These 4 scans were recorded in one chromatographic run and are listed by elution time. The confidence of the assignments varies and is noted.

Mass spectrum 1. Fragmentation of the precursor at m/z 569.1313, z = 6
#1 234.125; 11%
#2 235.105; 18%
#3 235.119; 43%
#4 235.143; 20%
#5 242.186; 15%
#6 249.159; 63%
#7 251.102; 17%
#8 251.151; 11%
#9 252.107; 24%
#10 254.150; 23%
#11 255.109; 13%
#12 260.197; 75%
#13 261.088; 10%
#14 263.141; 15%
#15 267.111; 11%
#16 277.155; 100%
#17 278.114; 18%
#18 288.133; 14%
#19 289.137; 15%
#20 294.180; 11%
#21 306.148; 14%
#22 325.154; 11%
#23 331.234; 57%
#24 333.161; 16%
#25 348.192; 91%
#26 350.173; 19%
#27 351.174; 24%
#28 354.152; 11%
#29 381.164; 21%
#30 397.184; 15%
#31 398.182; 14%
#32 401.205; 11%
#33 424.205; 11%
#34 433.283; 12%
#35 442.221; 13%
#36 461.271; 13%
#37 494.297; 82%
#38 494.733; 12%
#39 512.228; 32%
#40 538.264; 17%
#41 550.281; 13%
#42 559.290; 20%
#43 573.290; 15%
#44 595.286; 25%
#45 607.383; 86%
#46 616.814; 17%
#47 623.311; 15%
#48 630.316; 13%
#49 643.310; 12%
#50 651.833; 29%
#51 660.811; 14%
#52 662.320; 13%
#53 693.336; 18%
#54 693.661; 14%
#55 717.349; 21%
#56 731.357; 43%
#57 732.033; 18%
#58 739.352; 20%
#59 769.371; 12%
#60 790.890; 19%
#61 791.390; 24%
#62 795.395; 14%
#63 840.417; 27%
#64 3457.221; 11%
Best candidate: LSAEHGSLHK[+57.0215]NAMFVPHYNLNANSIIYALK (doubtful); or LSAEHGSLH[+57.0215]KNAMFVPHYNLNANSIIYALK (doubtful)
The fragments leave the site open.
What each peak is for the first candidate:
m/z 348.192: int(IYA)
m/z 607.383: y5
m/z 494.297: y4
m/z 260.197: y2
m/z 331.234: y3
m/z 512.228: int(PHYN)
m/z 651.833: b12 2+
m/z 840.417: b15 2+
m/z 595.286: b6
m/z 791.390: b14 2+ isotope
m/z 254.150: b3-H2O
m/z 717.349: b13 2+
m/z 739.352: int(PHYNLN)
m/z 559.290: b10 2+
m/z 790.890: b14 2+
m/z 538.264: b5
m/z 289.137: b6-H2O 2+
m/z 242.186: y2-H2O
m/z 398.182: int(PHY)
m/z 795.395: b8
m/z 550.281: b10-H2O 2+
m/z 461.271: y8 2+
m/z 643.310: b12-NH3 2+
m/z 401.205: b4

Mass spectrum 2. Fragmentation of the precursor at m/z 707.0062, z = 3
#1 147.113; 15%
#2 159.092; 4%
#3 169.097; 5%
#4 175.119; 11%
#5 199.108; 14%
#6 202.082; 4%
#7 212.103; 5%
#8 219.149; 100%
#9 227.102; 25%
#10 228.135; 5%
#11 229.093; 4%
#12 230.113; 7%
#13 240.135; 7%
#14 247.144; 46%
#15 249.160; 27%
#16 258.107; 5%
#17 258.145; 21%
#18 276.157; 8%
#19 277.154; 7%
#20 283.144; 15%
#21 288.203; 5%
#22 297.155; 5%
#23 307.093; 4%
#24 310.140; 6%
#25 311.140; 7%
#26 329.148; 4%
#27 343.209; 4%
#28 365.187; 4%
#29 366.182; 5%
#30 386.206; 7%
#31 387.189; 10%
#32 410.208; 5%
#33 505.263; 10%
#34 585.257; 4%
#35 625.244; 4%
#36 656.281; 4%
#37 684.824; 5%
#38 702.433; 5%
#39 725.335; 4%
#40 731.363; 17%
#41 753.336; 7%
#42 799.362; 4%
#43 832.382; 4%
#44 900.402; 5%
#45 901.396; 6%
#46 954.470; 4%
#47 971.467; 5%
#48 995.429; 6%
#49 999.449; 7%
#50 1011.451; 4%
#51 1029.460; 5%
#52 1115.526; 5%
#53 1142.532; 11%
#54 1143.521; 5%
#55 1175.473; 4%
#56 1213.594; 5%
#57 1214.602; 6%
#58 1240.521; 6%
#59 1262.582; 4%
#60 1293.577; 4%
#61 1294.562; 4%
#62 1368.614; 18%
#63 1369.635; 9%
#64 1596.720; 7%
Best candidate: VFYLGGNPEIEFPETQEK, carrying a sodium ion in place of a proton (+21.982 Da) at an undetermined site (fairly confident)
What each peak is:
m/z 219.149: a2
m/z 247.144: b2
m/z 249.160: int(YL-CO)
m/z 227.102: int(PE)
m/z 258.145: y2-H2O
m/z 1368.614: y11
m/z 147.113: y1
m/z 283.144: int(FY-CO)
m/z 199.108: int(PE-CO)
m/z 1142.532: y9
m/z 505.263: y4
m/z 387.189: y3-NH3
m/z 276.157: y2
m/z 311.140: int(FY)
m/z 386.206: y3-H2O
m/z 1596.720: y14
m/z 277.154: int(YL)
m/z 230.113: int(TQ)
m/z 753.336: y6
m/z 900.402: y7
m/z 228.135: int(LGG)
m/z 410.208: b3
m/z 212.103: int(NP)
m/z 1029.460: y8
m/z 684.824: y11 2+
m/z 258.107: int(QE)
m/z 1011.451: y8-H2O
m/z 229.093: int(GGN)
m/z 656.281: y5

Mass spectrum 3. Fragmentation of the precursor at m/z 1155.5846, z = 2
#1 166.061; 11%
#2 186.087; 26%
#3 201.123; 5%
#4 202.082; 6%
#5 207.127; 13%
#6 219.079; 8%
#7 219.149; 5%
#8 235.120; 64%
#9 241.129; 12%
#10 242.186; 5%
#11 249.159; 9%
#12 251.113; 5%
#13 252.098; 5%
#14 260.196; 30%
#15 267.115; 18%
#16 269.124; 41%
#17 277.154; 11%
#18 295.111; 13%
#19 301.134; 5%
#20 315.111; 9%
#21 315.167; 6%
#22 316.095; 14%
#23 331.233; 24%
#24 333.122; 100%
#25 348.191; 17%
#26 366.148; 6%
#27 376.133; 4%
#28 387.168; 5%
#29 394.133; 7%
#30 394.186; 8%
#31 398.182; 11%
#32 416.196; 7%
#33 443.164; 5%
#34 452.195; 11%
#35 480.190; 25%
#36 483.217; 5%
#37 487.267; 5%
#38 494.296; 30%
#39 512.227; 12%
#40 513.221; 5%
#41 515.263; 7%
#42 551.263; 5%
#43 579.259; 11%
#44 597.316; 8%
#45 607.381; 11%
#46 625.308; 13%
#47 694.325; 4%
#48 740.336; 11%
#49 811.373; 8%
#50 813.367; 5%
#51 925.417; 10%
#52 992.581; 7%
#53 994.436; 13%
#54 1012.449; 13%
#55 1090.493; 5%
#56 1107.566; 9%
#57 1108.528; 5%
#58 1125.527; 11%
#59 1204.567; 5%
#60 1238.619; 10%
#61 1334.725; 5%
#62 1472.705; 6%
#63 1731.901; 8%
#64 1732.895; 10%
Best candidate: NAM[+15.9949]FVPHYNLN[+0.9840]ANSIIYALK (tentative); or NAM[+15.9949]FVPHYNLN[+0.9840]ANSILYALK (tentative); or NAM[+15.9949]FVPHYN[+0.9840]LNANSIIYALK (doubtful)
What each peak is for the first candidate:
m/z 333.122: b3
m/z 269.124: b3-CH4SO
m/z 494.296: y4
m/z 260.196: y2
m/z 186.087: b2
m/z 480.190: b4
m/z 331.233: y3
m/z 348.191: int(IYA)
m/z 316.095: b3-NH3
m/z 625.308: int(PHYNL)
m/z 512.227: int(PHYN)
m/z 579.259: b5
m/z 398.182: int(PHY)
m/z 607.381: y5
m/z 452.195: a4
m/z 740.336: int(PHYNLN[+0.9840])
m/z 1732.895: y15 isotope
m/z 315.111: b3-H2O
m/z 1731.901: y15
m/z 992.581: y9
m/z 515.263: b5-CH4SO
m/z 315.167: int(NSI)
m/z 366.148: int(AM[+15.9949]F)
m/z 551.263: a5
m/z 242.186: y2-H2O
m/z 813.367: b7
m/z 1334.725: y12

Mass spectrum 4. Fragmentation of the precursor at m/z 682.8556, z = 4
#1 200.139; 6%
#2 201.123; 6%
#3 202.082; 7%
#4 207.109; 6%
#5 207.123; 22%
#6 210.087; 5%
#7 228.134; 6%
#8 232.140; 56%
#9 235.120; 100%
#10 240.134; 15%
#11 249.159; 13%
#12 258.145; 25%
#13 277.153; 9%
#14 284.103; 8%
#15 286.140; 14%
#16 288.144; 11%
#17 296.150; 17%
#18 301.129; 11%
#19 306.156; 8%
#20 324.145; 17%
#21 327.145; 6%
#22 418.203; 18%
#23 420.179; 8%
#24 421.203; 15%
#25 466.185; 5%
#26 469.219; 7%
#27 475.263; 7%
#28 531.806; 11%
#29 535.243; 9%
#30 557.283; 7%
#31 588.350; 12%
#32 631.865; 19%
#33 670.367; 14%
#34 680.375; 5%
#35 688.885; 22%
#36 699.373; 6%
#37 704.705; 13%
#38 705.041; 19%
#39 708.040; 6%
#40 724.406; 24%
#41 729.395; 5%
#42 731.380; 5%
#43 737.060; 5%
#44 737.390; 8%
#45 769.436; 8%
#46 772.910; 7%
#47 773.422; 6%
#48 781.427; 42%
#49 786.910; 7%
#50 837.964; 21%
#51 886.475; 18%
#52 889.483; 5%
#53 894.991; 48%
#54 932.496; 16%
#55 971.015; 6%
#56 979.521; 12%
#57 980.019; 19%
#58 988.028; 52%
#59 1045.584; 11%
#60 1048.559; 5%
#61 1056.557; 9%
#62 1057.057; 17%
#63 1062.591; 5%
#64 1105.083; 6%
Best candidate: N[+0.9840]GIYAPHWNINANSLLYVIRGEGR (fairly confident)
Cleavages seen: 15 of 23
What each peak is:
m/z 235.120: int(PH)
m/z 232.140: y2
m/z 988.028: y17 2+
m/z 894.991: y16 2+
m/z 781.427: y14 2+
m/z 258.145: a3
m/z 724.406: y13 2+
m/z 207.123: int(PH-CO)
m/z 688.885: y12 2+
m/z 837.964: y15 2+
m/z 980.019: y17-NH3 2+ isotope
m/z 705.041: y18 3+ isotope
m/z 631.865: y11 2+
m/z 418.203: y4
m/z 886.475: y16-NH3 2+
m/z 296.150: int(HW-CO)
m/z 324.145: int(HW)
m/z 1057.057: y18 2+ isotope
m/z 932.496: y8-NH3
m/z 286.140: b3
m/z 670.367: y6-NH3
m/z 704.705: y18 3+
m/z 249.159: int(IY-CO)
m/z 979.521: y17-NH3 2+
m/z 588.350: y10 2+
m/z 531.806: y9 2+
m/z 1045.584: y9-NH3
m/z 301.129: int(WN)
m/z 1056.557: y18 2+
m/z 535.243: int(PHWN)
m/z 277.153: int(IY)
m/z 306.156: int(APH)
m/z 769.436: y7-NH3
m/z 737.390: y19 3+ isotope
m/z 475.263: y8 2+
m/z 557.283: y5-NH3
m/z 772.910: y14-NH3 2+
m/z 469.219: int(YAPH)
m/z 202.082: int(NS)
m/z 200.139: int(NI-CO)
m/z 228.134: int(NI)
m/z 201.123: int(SL)
m/z 1105.083: y19 2+
m/z 737.060: y19 3+
m/z 680.375: y12-NH3 2+
m/z 1062.591: y9

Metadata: The enzyme used for digestion was trypsin. The experiment used HCD for fragmentation.